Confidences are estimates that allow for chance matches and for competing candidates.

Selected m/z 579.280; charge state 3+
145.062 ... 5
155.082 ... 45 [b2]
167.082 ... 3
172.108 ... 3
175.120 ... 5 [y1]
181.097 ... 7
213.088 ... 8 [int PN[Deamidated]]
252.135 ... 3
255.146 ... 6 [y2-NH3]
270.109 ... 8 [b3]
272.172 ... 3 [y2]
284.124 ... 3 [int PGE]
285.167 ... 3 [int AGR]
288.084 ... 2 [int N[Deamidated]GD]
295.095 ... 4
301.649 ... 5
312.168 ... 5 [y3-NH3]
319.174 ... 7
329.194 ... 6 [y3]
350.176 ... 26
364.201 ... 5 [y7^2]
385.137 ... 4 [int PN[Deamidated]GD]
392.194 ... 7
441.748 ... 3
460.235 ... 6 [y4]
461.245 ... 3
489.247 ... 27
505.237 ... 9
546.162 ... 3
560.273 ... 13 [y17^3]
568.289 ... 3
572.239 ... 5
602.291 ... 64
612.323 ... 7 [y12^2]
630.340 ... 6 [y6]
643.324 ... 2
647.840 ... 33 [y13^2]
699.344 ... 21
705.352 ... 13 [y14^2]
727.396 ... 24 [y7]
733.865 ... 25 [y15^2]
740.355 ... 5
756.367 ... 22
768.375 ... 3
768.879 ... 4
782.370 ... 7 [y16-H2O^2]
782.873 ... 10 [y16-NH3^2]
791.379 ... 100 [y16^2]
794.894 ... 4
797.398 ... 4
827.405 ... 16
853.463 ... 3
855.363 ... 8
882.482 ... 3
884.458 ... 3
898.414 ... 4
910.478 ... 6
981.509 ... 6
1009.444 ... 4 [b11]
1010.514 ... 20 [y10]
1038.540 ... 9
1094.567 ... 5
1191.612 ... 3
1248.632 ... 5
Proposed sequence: GPN[Deamidated]GDAGRPGEPGLMGPR, probability 0.99
Modified residues: deamidation on N3
Molecular formula: C71H114N24O25S
Cleavages seen: 13 of 17
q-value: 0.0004
Source protein: Collagen alpha-2(I) chain (Col1a2, Q01149)
Residues: 439-456
Taxon: Mus musculus
Precursor neutral mass: 1734.818 Da
Order not shown by the fragments: G7-R8, P9-E11, G13-L14

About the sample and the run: The sample material stems from Mus musculus. The study tests how loss of POGLUT2/3-mediated O-glucosylation affects fibrillins and other extracellular matrix proteins in mice. Primary fibroblasts from Poglut2/3 double knockout and wild-type mice were cultured, and conditioned medium and deposited extracellular matrix were analysed by glycoproteomics and label-free proteomics. Proteins were proteolysed with trypsin. Instrument used: Q Exactive. Fragmentation used: HCD.